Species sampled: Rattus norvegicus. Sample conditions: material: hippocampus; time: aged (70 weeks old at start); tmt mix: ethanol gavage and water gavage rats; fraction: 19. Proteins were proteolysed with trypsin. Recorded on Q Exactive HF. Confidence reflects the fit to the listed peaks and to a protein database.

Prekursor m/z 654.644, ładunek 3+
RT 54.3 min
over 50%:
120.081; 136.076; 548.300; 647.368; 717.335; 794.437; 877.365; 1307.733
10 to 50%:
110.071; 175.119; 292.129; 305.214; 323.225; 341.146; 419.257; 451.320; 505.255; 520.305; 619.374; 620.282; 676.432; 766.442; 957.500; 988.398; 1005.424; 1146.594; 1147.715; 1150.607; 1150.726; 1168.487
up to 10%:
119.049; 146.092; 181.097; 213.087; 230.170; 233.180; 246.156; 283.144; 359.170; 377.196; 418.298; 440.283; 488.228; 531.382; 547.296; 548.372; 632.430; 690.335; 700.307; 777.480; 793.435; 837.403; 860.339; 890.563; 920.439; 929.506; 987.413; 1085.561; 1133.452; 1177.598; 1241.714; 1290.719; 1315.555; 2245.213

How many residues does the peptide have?
Its length is 13 residues.

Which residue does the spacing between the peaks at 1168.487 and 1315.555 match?
A residue mass of 147.068, that of phenylalanine (F), matches the observed gap of 147.068.

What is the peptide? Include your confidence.
[TMTpro]-NEVFYQC[Carbamidomethyl]PDQMAR
Match probability: 99%
Other candidates: nothing close

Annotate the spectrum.
y6 (717.335), b3 (647.368), imm. Y (136.076), b4 (794.437), b2 (548.300), imm. F (120.081), y7 (877.365), y4 (505.255), y1 (175.119), y8 (1005.424), y8-NH3 (988.398), a3 (619.374), y9 (1168.487), b5 (957.500), b1 (419.257), a4 (766.442), y5 (620.282), a2 (520.305), int. YQ (292.129), int. PDQ (341.146), tag ion (305.214), y6-NH3 (700.307), y6^2+ (359.170), y8-H2O (987.413), y10 (1315.555), a5 (929.506), y3 (377.196), y7-NH3 (860.339), y4-NH3 (488.228), y2 (246.156), b6 (1085.561), int. PD (213.087)

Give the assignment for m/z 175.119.
That peak, m/z 175.119, is y1: the last residue (R), charge 1+.

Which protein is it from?
F-box only protein 3 (Fbxo3, D4ABP9), residues 219 to 231.

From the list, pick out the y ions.
y1, y2, y3, y4, y5, y6, y7, y8, y9 and y10.